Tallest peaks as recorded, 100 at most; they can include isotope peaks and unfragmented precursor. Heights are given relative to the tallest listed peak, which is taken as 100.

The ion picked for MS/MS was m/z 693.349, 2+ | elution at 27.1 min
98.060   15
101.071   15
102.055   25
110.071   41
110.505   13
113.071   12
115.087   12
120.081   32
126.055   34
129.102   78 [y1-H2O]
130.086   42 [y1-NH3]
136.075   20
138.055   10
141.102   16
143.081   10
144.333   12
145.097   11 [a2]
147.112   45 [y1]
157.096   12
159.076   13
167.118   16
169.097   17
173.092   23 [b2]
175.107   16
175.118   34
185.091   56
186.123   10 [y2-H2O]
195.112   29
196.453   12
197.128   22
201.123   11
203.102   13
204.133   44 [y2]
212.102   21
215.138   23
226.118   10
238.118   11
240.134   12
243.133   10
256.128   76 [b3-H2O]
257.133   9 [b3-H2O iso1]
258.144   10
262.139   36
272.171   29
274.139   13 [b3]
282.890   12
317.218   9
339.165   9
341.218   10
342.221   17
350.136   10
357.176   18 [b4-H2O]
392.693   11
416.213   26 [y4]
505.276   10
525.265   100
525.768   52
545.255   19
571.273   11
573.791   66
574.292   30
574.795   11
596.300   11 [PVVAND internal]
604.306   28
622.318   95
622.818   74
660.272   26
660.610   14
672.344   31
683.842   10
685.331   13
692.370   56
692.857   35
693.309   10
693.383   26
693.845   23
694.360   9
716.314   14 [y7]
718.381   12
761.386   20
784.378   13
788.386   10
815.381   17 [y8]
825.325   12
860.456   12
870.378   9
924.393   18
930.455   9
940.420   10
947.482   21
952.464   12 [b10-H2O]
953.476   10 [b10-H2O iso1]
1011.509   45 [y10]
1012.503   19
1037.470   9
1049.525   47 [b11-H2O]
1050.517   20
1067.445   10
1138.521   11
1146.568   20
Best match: ATTTPVVANDPDGK [99%]
From protein: Kinetochore associated 1 (KNTC1, A0A671UDC5); Residues: 898-911; Organism: Sparus aurata; Observed mass: 1384.683 Da; Order taken from the database: A1-T2, P5-V6, A8-D10, P11-D12

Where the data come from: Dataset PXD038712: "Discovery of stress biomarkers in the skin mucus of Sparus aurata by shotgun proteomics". In terms of species, the sample is from Sparus aurata. Recorded for this sample: material: skin mucus; treatment: hypoxia. The protease here was trypsin. Mass spectrometer used: Q Exactive.